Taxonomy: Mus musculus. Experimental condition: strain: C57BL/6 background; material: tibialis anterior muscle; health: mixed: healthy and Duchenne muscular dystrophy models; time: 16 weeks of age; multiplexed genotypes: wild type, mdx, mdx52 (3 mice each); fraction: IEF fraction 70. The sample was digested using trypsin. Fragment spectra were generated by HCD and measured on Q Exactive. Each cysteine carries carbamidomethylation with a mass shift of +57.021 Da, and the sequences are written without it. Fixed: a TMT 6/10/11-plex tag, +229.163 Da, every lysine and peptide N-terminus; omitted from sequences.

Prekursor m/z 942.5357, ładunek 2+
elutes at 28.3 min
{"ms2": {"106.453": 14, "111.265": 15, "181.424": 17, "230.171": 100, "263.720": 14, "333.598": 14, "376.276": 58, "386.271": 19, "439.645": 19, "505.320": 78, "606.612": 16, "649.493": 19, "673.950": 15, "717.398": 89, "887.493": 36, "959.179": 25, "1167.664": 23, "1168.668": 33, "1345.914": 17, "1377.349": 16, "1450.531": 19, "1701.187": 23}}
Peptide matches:
- RPQVTLQDPDEK [0.90]
Modifications: only the fixed ones; Molecular formula: C76[13C]8H140N20[15N]2O26; Monoisotopic mass: 1883.0518 Da; Explained intensity: 59%; Backbone bonds with an ion: 4 of 11; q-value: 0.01; Protein match: NADH-cytochrome b5 reductase 1 (Cyb5r1, Q9DB73); Protein positions: 35-46; Precursor neutral mass: 1883.057 Da
Marked peaks: 230.171 -> cleaved tag, 717.398 -> y4, 505.320 -> y2, 376.276 -> y1, 1168.668 -> b8 M+1, 1167.664 -> b8, 386.271 -> b1